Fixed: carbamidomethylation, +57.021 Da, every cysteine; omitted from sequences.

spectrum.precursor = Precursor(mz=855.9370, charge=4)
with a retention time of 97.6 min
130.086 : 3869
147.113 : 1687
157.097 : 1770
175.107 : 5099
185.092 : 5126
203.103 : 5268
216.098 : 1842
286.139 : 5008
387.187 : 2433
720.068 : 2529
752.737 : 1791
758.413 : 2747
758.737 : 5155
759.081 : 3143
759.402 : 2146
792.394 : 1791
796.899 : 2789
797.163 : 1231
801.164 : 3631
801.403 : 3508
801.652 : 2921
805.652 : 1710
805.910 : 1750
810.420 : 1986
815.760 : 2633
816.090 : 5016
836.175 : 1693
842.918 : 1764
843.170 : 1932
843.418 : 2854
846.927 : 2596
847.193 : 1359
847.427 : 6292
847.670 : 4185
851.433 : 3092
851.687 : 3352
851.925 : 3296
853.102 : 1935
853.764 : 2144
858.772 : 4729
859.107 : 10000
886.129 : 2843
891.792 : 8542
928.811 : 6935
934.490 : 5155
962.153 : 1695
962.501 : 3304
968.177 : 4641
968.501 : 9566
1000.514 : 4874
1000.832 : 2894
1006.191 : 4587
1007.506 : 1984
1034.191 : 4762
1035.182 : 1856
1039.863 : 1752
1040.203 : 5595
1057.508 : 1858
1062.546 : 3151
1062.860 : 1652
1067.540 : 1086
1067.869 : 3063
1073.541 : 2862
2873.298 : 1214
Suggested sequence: TTTTNTQVEGDDEAAFLERLARREERRQK - highly likely
Monoisotopic mass: 3419.7142 Da
Precursor mass error: +1.4 ppm
Explained intensity: 47%
Source protein: Caldesmon (CALD1, Q05682)
Location: 81-109
Order not shown by the fragments: G10-D11, E13-Q28
Annotation: 859.107 [y21 3+ isotope] | 891.792 [y22 3+] | 847.427 [b8] | 1040.203 [y26 3+ isotope] | 203.103 [b2] | 934.490 [y23 3+] | 185.092 [b2-H2O] | 175.107 [a2] | 816.090 [y20 3+ isotope] | 286.139 [b3-H2O] | 858.772 [y21 3+] | 968.177 [y24 3+] | 1006.191 [y25 3+] | 130.086 [y1-NH3] | 851.687 [parent-NH3 4+] | 851.433 [parent-H2O 4+] | 1073.541 [y27 3+] | 758.413 [y18 3+] | 815.760 [y20 3+] | 720.068 [y17 3+] | 387.187 [b4-H2O] | 1039.863 [y26 3+] | 147.113 [y1]

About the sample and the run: Taxonomy: Homo sapiens. Recorded for this sample: method: Q Exactive, LC-MS/MS. Protease for the digest: trypsin. Fragmentation type: HCD.